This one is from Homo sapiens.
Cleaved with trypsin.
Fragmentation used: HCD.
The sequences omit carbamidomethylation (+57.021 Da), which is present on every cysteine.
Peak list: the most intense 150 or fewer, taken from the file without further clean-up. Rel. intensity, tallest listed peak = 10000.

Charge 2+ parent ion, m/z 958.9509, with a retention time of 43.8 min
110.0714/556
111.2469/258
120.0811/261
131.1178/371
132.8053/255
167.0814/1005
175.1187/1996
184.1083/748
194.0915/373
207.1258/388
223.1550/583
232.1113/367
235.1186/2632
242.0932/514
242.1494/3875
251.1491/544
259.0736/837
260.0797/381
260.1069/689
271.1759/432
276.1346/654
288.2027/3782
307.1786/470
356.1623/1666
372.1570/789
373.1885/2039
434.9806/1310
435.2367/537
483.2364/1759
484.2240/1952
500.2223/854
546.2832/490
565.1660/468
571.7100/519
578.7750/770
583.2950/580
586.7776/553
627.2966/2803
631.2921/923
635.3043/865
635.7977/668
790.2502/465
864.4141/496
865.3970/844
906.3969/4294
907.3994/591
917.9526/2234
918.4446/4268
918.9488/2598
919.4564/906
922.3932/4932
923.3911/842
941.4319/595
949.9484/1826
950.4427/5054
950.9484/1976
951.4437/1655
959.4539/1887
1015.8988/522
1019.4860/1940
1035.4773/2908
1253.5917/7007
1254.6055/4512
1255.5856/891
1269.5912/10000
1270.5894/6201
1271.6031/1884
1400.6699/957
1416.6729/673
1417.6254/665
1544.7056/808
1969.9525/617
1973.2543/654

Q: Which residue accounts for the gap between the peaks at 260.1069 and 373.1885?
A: The distance between the peaks is 113.0816, which fits the residue mass of leucine or isoleucine (L/I), 113.0841.

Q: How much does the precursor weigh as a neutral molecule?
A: Neutral mass: 1915.887 Da; formula: (m/z − 1.00728) × 2.

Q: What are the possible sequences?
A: QMLQFPHISQ[+0.9840]CEELR (99%)

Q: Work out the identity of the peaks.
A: 175.1187 (y1 +R); 288.2027 (y2 +L); 546.2832 (y4 +EE); 922.3932 (y7 +SQ[+0.9840]C); 1035.4773 (y8 +I); 586.7776 (y9 2+ +H); 1269.5912 (y10 +P); 635.3043 (y10 2+); 1416.6729 (y11 +F); 1544.7056 (y12 +Q); 260.1069 (b2 +QM); 373.1885 (b3 +L); 271.1759 (y2-NH3); 242.0932 (b2-H2O); 356.1623 (b3-NH3); 483.2364 (b4-H2O); 484.2240 (b4-NH3); 631.2921 (b5-NH3); 864.4141 (b7-H2O); 865.3970 (b7-NH3); 232.1113 (a2); 949.9484 (parent-H2O 2+); 950.4427 (parent-NH3 2+); 207.1258 (PH-CO internal); 223.1550 (HI-CO internal); 235.1186 (PH internal); 242.1494 (LQ internal); 251.1491 (HI internal); 276.1346 (QF internal); 435.2367 (PHIS internal); 110.0714 (Imm-H); 120.0811 (Imm-F); 923.3911 (y7 13C); 950.9484 (parent-NH3 2+ 13C); 951.4437 (parent-NH3 2+ 13C2); 1270.5894 (y10 13C); 1271.6031 (y10 13C2)

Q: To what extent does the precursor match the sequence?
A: The error is -2.5 ppm relative to the theoretical m/z of 958.9533.

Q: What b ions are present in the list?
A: b2 and b3.